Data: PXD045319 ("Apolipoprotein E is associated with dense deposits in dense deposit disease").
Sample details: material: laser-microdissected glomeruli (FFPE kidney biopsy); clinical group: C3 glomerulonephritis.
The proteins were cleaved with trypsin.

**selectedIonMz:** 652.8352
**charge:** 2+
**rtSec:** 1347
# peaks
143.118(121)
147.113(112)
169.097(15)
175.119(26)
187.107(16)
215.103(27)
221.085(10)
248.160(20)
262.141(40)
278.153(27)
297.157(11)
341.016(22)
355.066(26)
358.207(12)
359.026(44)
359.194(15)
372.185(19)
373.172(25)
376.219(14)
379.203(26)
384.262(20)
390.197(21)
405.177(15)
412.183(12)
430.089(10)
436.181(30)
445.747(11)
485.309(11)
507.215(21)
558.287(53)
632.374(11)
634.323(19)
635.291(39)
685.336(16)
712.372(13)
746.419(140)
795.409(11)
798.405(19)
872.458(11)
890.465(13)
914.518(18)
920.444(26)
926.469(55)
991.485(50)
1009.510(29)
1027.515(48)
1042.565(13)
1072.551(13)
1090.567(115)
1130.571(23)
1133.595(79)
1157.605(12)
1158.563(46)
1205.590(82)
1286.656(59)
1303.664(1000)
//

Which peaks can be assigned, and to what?
147.113 = y1 +K, 278.153 = y2 +M, 379.203 = y3 +T, 445.747 = y7++, 1090.567 = y9 +AE, 1205.590 = y10 +D, 215.103 = b2 +VD, 685.336 = b6, 798.405 = b7 +L, 926.469 = b8 +Q, 1027.515 = b9 +T, 1158.563 = b10 +M, 1072.551 = y9-H2O, 1009.510 = b9-H2O, 187.107 = a2

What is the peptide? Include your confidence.
VDAENRLQTMK, probability 0.99

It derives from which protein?
Prelamin-A/C (LMNA, P02545), residues 191 to 201.

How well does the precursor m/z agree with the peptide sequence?
Error in ppm: +0.3 (calculated m/z 652.8350).

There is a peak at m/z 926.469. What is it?
You are looking at b8 at m/z 926.469, which corresponds to the first 8 residues (VDAENRLQ), charge 1+.